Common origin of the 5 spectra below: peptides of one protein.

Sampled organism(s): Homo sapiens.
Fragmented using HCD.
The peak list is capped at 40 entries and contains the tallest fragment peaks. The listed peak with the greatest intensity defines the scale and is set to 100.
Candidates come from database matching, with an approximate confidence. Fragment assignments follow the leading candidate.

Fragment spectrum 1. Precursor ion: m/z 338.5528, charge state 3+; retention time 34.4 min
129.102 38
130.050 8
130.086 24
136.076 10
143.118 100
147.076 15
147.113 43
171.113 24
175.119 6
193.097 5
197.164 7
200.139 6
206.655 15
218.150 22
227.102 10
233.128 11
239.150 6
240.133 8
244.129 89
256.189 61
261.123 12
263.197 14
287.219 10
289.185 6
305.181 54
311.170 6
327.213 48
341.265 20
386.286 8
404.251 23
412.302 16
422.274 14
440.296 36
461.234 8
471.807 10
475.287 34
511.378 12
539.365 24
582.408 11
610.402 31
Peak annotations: y1-H2O = 129.102; y1-NH3 = 130.086; a1 = 143.118; y1 = 147.113; b1 = 171.113; y2-H2O = 200.139; y2 = 218.150; y3 = 305.181; b2 = 327.213; y4 = 404.251; a3 = 412.302; y8²⁺ = 422.274; b3 = 440.296; y5 = 475.287; b4 = 539.365; a5 = 582.408; b5 = 610.402
Leading candidate: (ac)-KRIVAVSAK, confident

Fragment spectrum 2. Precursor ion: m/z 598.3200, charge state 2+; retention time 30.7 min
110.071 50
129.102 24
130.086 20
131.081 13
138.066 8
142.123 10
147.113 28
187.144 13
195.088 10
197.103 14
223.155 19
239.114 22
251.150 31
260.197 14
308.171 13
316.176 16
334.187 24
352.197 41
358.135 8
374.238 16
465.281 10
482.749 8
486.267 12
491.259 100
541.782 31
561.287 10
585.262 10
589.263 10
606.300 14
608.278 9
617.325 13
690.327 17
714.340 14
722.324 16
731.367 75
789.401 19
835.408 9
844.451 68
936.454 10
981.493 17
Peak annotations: H immonium = 110.071; y1-H2O = 129.102; y1-NH3 = 130.086; y1 = 147.113; a2 = 187.144; HL-CO internal = 223.155; TH internal = 239.114; HL internal = 251.150; y2 = 260.197; b3-H2O = 334.187; b3 = 352.197; NNE internal = 358.135; y3 = 374.238; b4 = 465.281; y8-NH3²⁺ = 482.749; y8²⁺ = 491.259; y9²⁺ = 541.782; y5 = 617.325; y6-NH3 = 714.340; y6 = 731.367; y7 = 844.451; b8 = 936.454
Leading candidate: ITHLNNENLK, fairly confident

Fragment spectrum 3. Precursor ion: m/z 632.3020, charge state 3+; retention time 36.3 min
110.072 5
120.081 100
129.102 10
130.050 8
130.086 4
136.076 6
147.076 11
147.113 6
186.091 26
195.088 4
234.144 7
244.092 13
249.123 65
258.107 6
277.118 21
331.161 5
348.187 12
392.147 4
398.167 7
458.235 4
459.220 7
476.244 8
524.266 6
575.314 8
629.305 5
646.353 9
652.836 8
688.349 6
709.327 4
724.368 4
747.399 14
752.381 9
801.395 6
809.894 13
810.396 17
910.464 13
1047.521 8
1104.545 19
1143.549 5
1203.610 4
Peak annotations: H immonium = 110.072; F immonium = 120.081; y1-H2O = 129.102; y1-NH3 = 130.086; Y immonium = 136.076; y1 = 147.113; GH internal = 195.088; y2 = 234.144; DGA internal = 244.092; a2 = 249.123; b2 = 277.118; y3-NH3 = 331.161; y3 = 348.187; b3 = 392.147; y4-H2O = 458.235; y4-NH3 = 459.220; y4 = 476.244; y9²⁺ = 524.266; y5 = 575.314; y6 = 646.353; y12²⁺ = 652.836; y13²⁺ = 688.349; y7 = 747.399; y15²⁺ = 752.381; y16²⁺ = 809.894; y16²⁺ 13C = 810.396; y8 = 910.464; y9 = 1047.521; y10 = 1104.545; y11 = 1203.610
Leading candidate: FEDGAATVGHYTAVQNSK, confident

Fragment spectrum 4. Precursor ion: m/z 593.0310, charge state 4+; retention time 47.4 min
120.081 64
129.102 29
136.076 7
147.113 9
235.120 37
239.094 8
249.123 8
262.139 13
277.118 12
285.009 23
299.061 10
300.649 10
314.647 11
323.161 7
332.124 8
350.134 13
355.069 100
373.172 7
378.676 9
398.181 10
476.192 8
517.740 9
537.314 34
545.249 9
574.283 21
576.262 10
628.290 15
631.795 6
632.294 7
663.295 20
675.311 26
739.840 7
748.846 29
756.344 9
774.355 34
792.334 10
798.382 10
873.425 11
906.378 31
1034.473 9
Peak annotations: F immonium = 120.081; y1-H2O = 129.102; Y immonium = 136.076; y1 = 147.113; b2 = 235.120; FT internal = 249.123; y2 = 262.139; b5-H2O²⁺ = 314.647; FSD-H2O internal = 332.124; FSD internal = 350.134; y3-H2O = 373.172; b6-H2O²⁺ = 378.676; b3 = 398.181; y9²⁺ = 517.740; b4 = 545.249; y10²⁺ = 574.283; y5 = 576.262; b5-H2O = 628.290; y11²⁺ = 631.795; y11²⁺ 13C = 632.294; y6 = 663.295; y12²⁺ = 675.311; y13-H2O²⁺ = 739.840; y13²⁺ = 748.846; b6-H2O = 756.344; b6 = 774.355; y7 = 792.334; y14²⁺ = 798.382; b7 = 873.425; y8 = 906.378; y9 = 1034.473
Leading candidate: PHYFTQVFSDLKNESGQEDK, confident

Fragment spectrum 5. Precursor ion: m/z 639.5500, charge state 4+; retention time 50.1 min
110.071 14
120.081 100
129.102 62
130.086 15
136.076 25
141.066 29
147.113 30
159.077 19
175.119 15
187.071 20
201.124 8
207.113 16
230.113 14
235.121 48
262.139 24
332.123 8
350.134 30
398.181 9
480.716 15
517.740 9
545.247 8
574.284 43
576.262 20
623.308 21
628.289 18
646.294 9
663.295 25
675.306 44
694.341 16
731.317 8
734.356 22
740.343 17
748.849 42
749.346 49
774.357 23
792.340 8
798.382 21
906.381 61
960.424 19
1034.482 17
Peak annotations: H immonium = 110.071; F immonium = 120.081; y1-H2O = 129.102; y1-NH3 = 130.086; Y immonium = 136.076; y1 = 147.113; a2 = 159.077; b2 = 187.071; TQ internal = 230.113; PH internal = 235.121; y2 = 262.139; FSD-H2O internal = 332.123; FSD internal = 350.134; PHY internal = 398.181; b8²⁺ = 480.716; y9²⁺ = 517.740; PHYF internal = 545.247; y10²⁺ = 574.284; y5 = 576.262; y6 = 663.295; y12²⁺ = 675.306; b6 = 731.317; y13-NH3²⁺ = 740.343; y13²⁺ = 748.849; y13²⁺ 13C = 749.346; PHYFTQ internal = 774.357; y7 = 792.340; y14²⁺ = 798.382; y8 = 906.381; b8 = 960.424; y9 = 1034.482
Leading candidate: ADPHYFTQVFSDLKNESGQEDK, confident

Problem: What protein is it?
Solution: Cyclin-dependent kinase 5 activator 1 (CDK5R1, Q15078).

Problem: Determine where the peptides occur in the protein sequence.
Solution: FEDGAATVGHYTAVQNSK (17-34), KRIVAVSAK (53-61), ITHLNNENLK (78-87), ADPHYFTQVFSDLKNESGQEDK (277-298), PHYFTQVFSDLKNESGQEDK (279-298).

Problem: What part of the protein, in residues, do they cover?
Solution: The protein has 307 residues and they cover 59 of them (19%).